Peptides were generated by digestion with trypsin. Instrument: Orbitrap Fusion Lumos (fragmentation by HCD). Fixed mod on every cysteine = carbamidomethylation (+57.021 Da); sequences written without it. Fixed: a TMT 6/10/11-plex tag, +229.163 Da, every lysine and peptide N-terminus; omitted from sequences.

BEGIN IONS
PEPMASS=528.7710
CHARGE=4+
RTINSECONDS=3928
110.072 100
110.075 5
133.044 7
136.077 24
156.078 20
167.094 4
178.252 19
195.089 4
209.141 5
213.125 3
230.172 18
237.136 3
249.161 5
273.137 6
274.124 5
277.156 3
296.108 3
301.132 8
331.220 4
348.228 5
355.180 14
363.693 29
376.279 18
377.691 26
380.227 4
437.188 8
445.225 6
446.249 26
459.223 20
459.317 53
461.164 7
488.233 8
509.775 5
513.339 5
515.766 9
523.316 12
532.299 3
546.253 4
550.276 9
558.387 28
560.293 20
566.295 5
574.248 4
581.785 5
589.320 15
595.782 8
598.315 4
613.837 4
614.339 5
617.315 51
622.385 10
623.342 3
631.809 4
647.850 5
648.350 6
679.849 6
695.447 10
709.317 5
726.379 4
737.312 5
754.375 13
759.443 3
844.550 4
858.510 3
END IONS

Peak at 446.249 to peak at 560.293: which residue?
The interval measures 114.044 and matches asparagine (N), residue mass 114.043.

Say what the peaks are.
376.28 -> y1; 523.32 -> y2; 622.39 -> y3; 759.44 -> y4; 380.23 -> y4(2+); 598.32 -> y7(2+); 679.85 -> y8(2+); 331.22 -> b1; 446.25 -> b2; 560.29 -> b3; 617.32 -> b4; 754.38 -> b5; 377.69 -> b5(2+); 459.22 -> b6(2+); 515.77 -> b7(2+); 595.78 -> b8(2+); 459.32 -> y2-64; 558.39 -> y3-64; 695.45 -> y4-64; 348.23 -> y4-64(2+); 858.51 -> y5-64; 647.85 -> y8-64(2+); 532.30 -> a3; 589.32 -> a4; 726.38 -> a5; 167.09 -> internal GH-28; 195.09 -> internal GH; 209.14 -> internal HV-28; 237.14 -> internal HV; 249.16 -> internal YL-28; 273.14 -> internal HY-28; 274.12 -> internal LC; 277.16 -> internal YL; 301.13 -> internal HY; 437.19 -> internal YLC; 461.16 -> internal CYH; 574.25 -> internal HYLC; 110.07 -> immonium H; 133.04 -> immonium C(cam); 136.08 -> immonium Y; 230.17 -> tag ion; 648.35 -> y8-64(2+) isotope

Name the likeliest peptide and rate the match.
1) TDNGHYLCYHVM(+15.99)K, very high

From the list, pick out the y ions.
y1, y2, y3, y4, y7 and y8.

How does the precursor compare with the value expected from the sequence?
Against the calculated m/z of 528.7656, the error is +10.2 ppm.

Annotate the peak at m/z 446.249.
What appears at m/z 446.249 is b2, namely the first 2 residues (TD), charge 1+.